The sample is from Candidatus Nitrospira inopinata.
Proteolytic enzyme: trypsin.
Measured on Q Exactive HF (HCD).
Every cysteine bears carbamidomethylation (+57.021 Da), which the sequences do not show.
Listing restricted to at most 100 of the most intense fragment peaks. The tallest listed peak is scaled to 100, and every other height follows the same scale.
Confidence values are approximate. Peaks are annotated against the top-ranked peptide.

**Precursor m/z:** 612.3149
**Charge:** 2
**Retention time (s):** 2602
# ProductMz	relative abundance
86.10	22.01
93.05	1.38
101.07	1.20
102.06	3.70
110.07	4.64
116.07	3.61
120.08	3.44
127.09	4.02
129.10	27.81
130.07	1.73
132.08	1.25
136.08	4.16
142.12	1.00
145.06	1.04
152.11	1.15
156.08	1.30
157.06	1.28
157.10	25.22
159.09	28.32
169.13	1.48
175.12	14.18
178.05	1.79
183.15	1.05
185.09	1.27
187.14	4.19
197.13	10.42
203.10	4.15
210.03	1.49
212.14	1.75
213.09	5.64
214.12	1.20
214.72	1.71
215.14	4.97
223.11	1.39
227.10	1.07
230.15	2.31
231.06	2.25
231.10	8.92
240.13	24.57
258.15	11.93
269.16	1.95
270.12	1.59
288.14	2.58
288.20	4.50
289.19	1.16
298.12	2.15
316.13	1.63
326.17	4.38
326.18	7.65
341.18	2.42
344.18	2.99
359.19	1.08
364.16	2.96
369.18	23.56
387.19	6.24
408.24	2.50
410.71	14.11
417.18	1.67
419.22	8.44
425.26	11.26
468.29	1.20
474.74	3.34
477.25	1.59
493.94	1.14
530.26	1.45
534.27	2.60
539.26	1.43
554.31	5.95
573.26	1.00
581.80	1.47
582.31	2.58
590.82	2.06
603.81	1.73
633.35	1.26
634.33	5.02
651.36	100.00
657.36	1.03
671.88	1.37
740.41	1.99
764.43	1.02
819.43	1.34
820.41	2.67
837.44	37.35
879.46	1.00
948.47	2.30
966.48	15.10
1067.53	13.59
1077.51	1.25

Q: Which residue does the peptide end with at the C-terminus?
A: Arginine, R.

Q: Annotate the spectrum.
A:
* 175.12 = y1
* 288.20 = y2
* 425.26 = y3
* 554.31 = y4
* 651.36 = y5
* 326.18 = y5++
* 837.44 = y6
* 419.22 = y6++
* 966.48 = y7
* 1067.53 = y8
* 534.27 = y8++
* 157.10 = b1
* 258.15 = b2
* 387.19 = b3
* 573.26 = b4
* 408.24 = y3-NH3
* 633.35 = y5-H2O
* 634.33 = y5-NH3
* 819.43 = y6-H2O
* 820.41 = y6-NH3
* 410.71 = y6-NH3++
* 948.47 = y7-H2O
* 474.74 = y7-H2O++
* 240.13 = b2-H2O
* 369.18 = b3-H2O
* 129.10 = a1
* 230.15 = a2
* 359.19 = a3
* 203.10 = internal-TE-CO
* 213.09 = internal-TE-H2O
* 227.10 = internal-PE
* 231.10 = internal-TE
* 288.14 = internal-EW-CO
* 298.12 = internal-EW-H2O
* 316.13 = internal-EW
* 364.16 = internal-PEH
* 417.18 = internal-TEW
* 477.25 = internal-PEHI
* 86.10 = immonium L/I
* 102.06 = immonium E
* 110.07 = immonium H
* 159.09 = immonium W

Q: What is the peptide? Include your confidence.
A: {"[+43.0058]-LTEWPEHIR": "90%"}

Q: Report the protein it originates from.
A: TNase-like domain-containing protein (NITINOP_0272, A0A0S4KPM7), residues 256 to 264.